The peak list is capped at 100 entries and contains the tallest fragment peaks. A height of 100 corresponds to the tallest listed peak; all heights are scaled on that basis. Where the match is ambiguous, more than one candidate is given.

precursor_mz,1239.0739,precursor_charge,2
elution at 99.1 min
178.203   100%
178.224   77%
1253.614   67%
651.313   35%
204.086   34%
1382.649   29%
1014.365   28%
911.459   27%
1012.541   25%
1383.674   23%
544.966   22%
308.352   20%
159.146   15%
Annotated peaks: y6+ 651.313; y8+ +FL 911.459; y12+ 1253.614; y13+ +E 1382.649
Candidate: VTVSC(cam)SGGM(ox)SLEGPSTFLC(cam)GSSLK (prob. 60%); something else (prob. 40%)

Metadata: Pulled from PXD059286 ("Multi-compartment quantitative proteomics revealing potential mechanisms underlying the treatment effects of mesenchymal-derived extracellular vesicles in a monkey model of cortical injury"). Taxonomy: Macaca mulatta. Sample details: material: depleted plasma; health: cortical injury of primary motor cortex; time: 14 days after injury (before second infusion). Enzymatic digestion was performed using trypsin. Fragment spectra were generated by HCD and measured on Orbitrap Fusion Lumos.